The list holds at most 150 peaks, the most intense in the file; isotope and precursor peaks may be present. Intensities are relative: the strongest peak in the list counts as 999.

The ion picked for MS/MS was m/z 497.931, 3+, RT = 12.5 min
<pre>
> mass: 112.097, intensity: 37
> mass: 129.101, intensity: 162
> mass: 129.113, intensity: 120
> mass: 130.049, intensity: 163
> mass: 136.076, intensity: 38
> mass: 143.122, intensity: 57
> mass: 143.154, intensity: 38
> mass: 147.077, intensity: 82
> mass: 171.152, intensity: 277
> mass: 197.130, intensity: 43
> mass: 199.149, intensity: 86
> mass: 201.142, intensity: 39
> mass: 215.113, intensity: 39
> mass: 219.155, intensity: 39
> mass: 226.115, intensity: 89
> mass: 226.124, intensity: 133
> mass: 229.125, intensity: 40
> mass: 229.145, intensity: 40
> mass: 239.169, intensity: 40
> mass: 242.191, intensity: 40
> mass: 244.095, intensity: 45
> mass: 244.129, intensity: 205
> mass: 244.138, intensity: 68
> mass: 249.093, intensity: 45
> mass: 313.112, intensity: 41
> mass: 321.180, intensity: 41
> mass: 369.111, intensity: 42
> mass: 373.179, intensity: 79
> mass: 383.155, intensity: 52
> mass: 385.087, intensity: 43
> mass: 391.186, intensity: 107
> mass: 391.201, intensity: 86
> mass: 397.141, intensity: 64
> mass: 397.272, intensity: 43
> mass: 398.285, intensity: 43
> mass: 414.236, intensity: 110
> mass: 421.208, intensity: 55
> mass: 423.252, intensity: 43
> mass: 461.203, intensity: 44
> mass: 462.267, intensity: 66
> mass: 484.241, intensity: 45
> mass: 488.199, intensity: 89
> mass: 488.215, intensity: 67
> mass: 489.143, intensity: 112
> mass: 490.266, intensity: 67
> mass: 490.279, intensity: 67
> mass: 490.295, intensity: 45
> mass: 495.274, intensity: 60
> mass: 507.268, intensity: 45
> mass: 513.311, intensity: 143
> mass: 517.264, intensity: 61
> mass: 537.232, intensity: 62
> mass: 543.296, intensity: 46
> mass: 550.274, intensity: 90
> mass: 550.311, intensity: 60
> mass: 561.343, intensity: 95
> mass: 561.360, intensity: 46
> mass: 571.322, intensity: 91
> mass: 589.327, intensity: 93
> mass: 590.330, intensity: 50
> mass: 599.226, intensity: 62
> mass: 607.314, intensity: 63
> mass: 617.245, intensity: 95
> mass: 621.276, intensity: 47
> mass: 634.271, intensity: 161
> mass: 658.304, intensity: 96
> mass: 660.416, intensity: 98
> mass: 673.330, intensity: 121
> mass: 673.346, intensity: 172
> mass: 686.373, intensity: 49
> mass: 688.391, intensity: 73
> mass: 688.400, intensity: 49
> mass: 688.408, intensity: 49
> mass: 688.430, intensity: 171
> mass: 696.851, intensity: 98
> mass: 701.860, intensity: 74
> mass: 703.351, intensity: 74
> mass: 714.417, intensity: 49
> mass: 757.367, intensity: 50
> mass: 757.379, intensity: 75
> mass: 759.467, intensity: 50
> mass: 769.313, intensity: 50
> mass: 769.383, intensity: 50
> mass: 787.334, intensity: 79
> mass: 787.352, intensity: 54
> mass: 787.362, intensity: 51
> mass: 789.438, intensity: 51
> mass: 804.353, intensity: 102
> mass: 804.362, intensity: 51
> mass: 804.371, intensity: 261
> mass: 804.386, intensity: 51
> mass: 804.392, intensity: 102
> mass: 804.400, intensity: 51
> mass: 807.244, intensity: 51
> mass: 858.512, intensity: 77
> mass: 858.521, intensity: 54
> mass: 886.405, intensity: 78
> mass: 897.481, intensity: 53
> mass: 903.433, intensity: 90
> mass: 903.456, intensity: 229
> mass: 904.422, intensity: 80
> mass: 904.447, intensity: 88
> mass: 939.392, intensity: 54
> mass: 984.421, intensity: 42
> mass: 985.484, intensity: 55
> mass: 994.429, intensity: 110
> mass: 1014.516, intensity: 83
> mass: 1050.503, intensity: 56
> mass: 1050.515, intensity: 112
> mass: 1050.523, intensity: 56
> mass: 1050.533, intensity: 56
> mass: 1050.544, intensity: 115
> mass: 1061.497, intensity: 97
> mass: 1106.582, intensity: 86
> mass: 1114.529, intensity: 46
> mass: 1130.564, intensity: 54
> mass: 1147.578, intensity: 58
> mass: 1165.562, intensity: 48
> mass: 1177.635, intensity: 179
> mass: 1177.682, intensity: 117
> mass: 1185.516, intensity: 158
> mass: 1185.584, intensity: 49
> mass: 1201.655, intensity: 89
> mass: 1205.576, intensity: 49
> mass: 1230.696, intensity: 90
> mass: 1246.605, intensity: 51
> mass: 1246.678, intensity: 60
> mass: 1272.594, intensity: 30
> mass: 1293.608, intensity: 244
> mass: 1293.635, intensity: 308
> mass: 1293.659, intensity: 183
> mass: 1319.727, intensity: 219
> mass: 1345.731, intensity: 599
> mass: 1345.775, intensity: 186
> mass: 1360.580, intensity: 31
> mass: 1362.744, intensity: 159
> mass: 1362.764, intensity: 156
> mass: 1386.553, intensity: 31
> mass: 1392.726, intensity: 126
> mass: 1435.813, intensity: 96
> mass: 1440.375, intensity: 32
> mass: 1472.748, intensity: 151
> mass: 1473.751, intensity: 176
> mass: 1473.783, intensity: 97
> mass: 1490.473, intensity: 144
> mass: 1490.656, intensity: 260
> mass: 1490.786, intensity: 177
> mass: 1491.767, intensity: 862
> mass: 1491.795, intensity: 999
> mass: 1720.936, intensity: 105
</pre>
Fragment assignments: p at 1491.767, b12 at 1345.731, y11 at 1293.635, a2 at 171.152, y7 at 804.371, b12^2 at 673.346, y1-NH3 at 130.049, y5 at 634.271, y12 at 1392.726, y9 at 1050.515, y4-NH3 at 489.143, internal-GIKD at 414.236, a6 at 660.416, y12^2 at 696.851, a5 at 561.343, y5-NH3 at 617.245, b5 at 589.327, b5-H2O at 571.322, y8 at 903.433, b11 at 1230.696, internal-KDED at 488.199, y8 13C at 904.447, b2 at 199.149, internal-DKF at 391.201, y1 at 147.077, y8 13C at 904.422, internal-KDE at 373.179, y8-NH3 at 886.405, b8 at 858.512, b6 at 688.391, internal-VDKF at 490.266, b11-NH3^2 at 607.314, y9-NH3^2 at 517.264, y7-NH3 at 787.352, b5 13C at 590.330, y2-H2O at 244.095
Sequences that fit:
1. VVDKFVGIKDEDQ (0.99)
Calculated mass: 1490.7617 Da
Backbone bonds with an ion: 8 of 12
Precursor neutral mass: 1490.771 Da

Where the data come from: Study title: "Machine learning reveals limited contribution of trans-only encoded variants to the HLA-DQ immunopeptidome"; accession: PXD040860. The sample was prepared from Homo sapiens. Conditions of this sample: run type: fraction series; strain: IHW09063; material: HLA-homozygous B lymphoblastoid cells; medium: RPMI with 15% fetal bovine serum and sodium pyruvate; extract: HLA-DQ-bound peptides (SPVL3 antibody affinity eluate); fraction: RP-HPLC fraction 18. The peptides under study were measured in the absence of a protease digestion step. Analysis was carried out on TripleTOF 5600.